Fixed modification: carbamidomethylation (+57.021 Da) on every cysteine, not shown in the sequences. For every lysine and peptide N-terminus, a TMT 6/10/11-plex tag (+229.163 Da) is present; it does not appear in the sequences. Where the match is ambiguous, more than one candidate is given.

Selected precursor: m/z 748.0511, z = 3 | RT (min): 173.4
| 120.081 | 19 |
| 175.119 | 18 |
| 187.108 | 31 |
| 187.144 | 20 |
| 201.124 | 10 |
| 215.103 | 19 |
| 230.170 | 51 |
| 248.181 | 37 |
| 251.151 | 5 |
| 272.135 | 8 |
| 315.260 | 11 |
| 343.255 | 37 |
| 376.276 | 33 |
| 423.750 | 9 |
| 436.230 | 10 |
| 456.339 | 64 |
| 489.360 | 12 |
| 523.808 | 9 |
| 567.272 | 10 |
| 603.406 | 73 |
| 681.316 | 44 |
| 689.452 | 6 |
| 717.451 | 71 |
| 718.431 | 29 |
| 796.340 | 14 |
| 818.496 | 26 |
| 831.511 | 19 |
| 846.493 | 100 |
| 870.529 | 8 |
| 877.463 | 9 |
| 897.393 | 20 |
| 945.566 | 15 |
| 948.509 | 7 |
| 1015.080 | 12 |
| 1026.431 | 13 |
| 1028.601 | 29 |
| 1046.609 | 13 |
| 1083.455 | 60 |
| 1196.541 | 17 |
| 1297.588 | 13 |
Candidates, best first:
  ILFNEVTIGETDNMFNR (0.99)
Formula: C96[13C]4H157N24[15N]O31S; Calculated mass: 2241.1303 Da; Mass error: +0.5 ppm; Share of listed intensity explained: 74%; Backbone bonds with an ion: 15 of 16; From protein: Beta-mannosidase (MANBA, O00462); Residues: 109-125; Order not fixed by the main ion series: F15-N16
Identified fragments:
  120.081 imm F
  175.119 y(1)
  201.124 int VT
  230.170 cleaved tag
  272.135 y(2)-17
  315.260 a(1)
  343.255 b(1)
  436.230 y(3)
  456.339 b(2)
  567.272 y(4)
  603.406 b(3)
  681.316 y(5)
  689.452 a(4)
  717.451 b(4)
  796.340 y(6)
  818.496 a(5)
  846.493 b(5)
  897.393 y(7)
  945.566 b(6)
  1026.431 y(8)
  1028.601 b(7)-18
  1046.609 b(7)
  1083.455 y(9)
  1196.541 y(10)
  1297.588 y(11)

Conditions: Sample organism: Homo sapiens. Sample conditions: material: lung tissue; clinical group: never-smoker lung adenocarcinoma without EGFR or ALK alteration; extract: tryptic peptides, high-pH reversed-phase fraction, global proteome; fraction: 7. Protein cleavage by trypsin. MS/MS on Q Exactive, fragmentation by HCD.